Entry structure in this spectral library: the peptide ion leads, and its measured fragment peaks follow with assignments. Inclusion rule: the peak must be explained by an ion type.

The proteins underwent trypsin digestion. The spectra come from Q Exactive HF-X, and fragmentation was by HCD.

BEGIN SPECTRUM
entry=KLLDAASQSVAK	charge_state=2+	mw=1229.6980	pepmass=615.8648
* 101.109  6% a1
* 129.104  100% y1-H2O
* 130.088  11% y1-NH3
* 147.115  22% y1
* 199.182  3% int LL-CO
* 200.142  3% y2-H2O
* 201.126  4% y2-NH3
* 214.194  2% a2
* 218.153  17% y2
* 224.179  5% b2-H2O
* 225.162  5% b2-NH3
* 227.178  2% int LL
* 229.120  2% int LD
* 242.189  11% b2
* 258.148  3% int SVA
* 317.221  3% y3
* 327.277  3% a3
* 337.263  7% b3-H2O
* 342.206  2% int LLD
* 355.274  8% b3
* 404.255  6% y4
* 448.754  4% b9-H2O^2+
* 457.756  2% b9^2+
* 532.317  3% y5
* 541.342  3% b5
* 606.861  4% p-H2O^2+
* 607.352  8% p-NH3^2+
* 612.383  4% b6
* 619.349  9% y6
* 690.387  12% y7
* 699.407  2% b7
* 761.425  17% y8
* 827.470  2% b8
* 876.453  27% y9
* 896.492  4% b9-H2O
* 914.506  7% b9
* 989.538  46% y10
* 995.570  3% b10-H2O
* 1013.582  4% b10
* 1084.616  4% b11
* 1102.625  21% y11
END SPECTRUM
Confidence: 99%

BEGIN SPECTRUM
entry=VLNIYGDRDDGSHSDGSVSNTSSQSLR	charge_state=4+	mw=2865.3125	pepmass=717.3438
* 101.073  6% imm. Q
* 110.073  10% imm. H
* 136.078  6% imm. Y
* 175.121  19% y1
* 185.167  89% a2
* 200.142  14% int LN-CO
* 202.085  9% int SN
* 213.162  41% b2
* 216.100  11% int NT
* 228.137  12% int LN
* 244.134  7% int GSV
* 288.206  9% y2
* 327.206  39% b3
* 375.240  29% y3
* 380.709  6% y7-H2O^2+
* 389.713  6% y7^2+
* 412.294  10% a4
* 437.731  8% y8-H2O^2+
* 438.222  9% y8-NH3^2+
* 440.295  6% b4
* 481.246  9% y9-H2O^2+
* 503.300  32% y4
* 590.334  94% y5
* 677.367  100% y6
* 704.330  10% y14-NH3^2+
* 765.363  6% b14^2+
* 778.416  36% y7
* 822.876  6% b15^2+
* 842.388  6% b16-H2O^2+
* 851.383  10% b16^2+
* 892.459  16% y8
* 894.904  29% b17^2+
* 935.433  22% b18-H2O^2+
* 944.440  19% b18^2+
* 961.491  10% y9-H2O
* 962.468  13% y9-NH3
* 978.953  24% b19-H2O^2+
* 987.950  18% b19^2+
* 1035.981  8% b20-H2O^2+
* 1036.479  13% b20-H2O^2+ M+1
* 1044.973  20% b20^2+
* 1045.478  29% b20^2+ M+1
END SPECTRUM
Confidence: 99%

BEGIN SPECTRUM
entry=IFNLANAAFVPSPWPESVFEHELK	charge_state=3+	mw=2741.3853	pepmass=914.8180
* 120.082  90% imm. F
* 129.104  36% y1-H2O
* 147.115  43% y1
* 233.168  54% a2
* 257.129  30% int ANA
* 260.201  39% y2
* 261.163  39% b2
* 290.154  16% int AAF
* 299.177  15% int NLA
* 375.207  82% b3
* 404.198  25% int NAAF
* 446.245  23% int FNLA
* 468.232  15% int PSPW
* 488.296  15% b4
* 607.817  51% y10^2+
* 655.361  15% b6-H2O
* 749.385  64% y12^2+
* 802.423  17% y6
* 832.434  13% y14-H2O^2+
* 841.425  93% y14^2+
* 890.963  27% y15^2+
* 908.798  40% p-H2O^3+
* 988.518  23% y8
* 1061.588  17% b10
* 1117.559  14% y9
* 1214.621  100% y10
* 1497.765  29% y12
* 1681.858  67% y14
END SPECTRUM
Confidence: 99%

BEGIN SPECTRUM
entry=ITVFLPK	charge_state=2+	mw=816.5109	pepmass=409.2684
* 120.083  11% imm. F
* 129.104  22% y1-H2O
* 147.115  11% y1
* 187.146  39% a2
* 197.131  11% b2-H2O
* 215.142  22% b2
* 226.158  15% y2-H2O
* 244.169  100% y2
* 357.255  15% y3
* 461.284  5% b4
* 504.325  16% y4
* 603.394  36% y5
END SPECTRUM
Confidence: 99%

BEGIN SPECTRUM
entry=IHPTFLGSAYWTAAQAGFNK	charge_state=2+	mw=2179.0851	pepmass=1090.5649
* 110.073  18% imm. H
* 120.082  5% imm. F
* 129.104  7% y1-H2O
* 136.077  2% imm. Y
* 147.115  5% y1
* 171.115  3% int LG
* 181.100  5% int PT-H2O
* 199.111  6% int PT
* 223.158  21% a2
* 235.123  10% int HP
* 244.132  3% y2-NH3
* 251.153  100% b2
* 261.159  10% y2
* 328.169  11% int AQAG
* 346.181  14% int PTF
* 348.207  2% b3
* 408.231  5% y3
* 449.260  4% b4
* 459.268  9% int PTFL
* 465.252  16% y4
* 516.289  3% int PTFLG
* 536.289  16% y5
* 578.323  5% b5-H2O
* 596.328  6% b5
* 647.323  5% y6-NH3
* 664.351  11% y6
* 681.418  3% a6
* 709.416  11% b6
* 735.388  11% y7
* 766.430  3% b7
* 806.426  12% y8
* 853.469  2% b8
* 890.450  2% y9-NH3
* 906.493  3% b9-H2O
* 907.473  17% y9
* 956.485  7% y18-H2O^2+
* 965.492  34% y18^2+
* 1025.013  9% y19-H2O^2+
* 1034.024  11% y19^2+
* 1081.554  11% p-H2O^2+
* 1087.573  4% b10
* 1093.557  18% y10
* 1256.622  18% y11
* 1273.660  3% b11
* 1327.656  11% y12
* 1414.700  9% y13
* 1471.721  27% y14
* 1516.780  3% b14
* 1584.797  11% y15
* 1731.867  5% y16
* 1929.987  25% y18
END SPECTRUM
Confidence: 99%

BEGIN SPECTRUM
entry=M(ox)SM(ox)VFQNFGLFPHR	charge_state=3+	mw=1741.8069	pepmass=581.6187
* 101.073  9% imm. Q
* 110.073  14% imm. H
* 120.082  100% imm. F
* 175.121  25% y1
* 205.121  9% y3^2+
* 235.077  6% b2
* 382.114  8% b3
* 409.235  55% y3
* 453.188  5% a4
* 481.183  17% b4
* 556.306  33% y4
* 628.254  6% b5
* 669.394  12% y5
* 726.414  51% y6
* 870.353  7% b7
* 873.488  10% y7
* 987.527  8% y8
END SPECTRUM
Confidence: 99%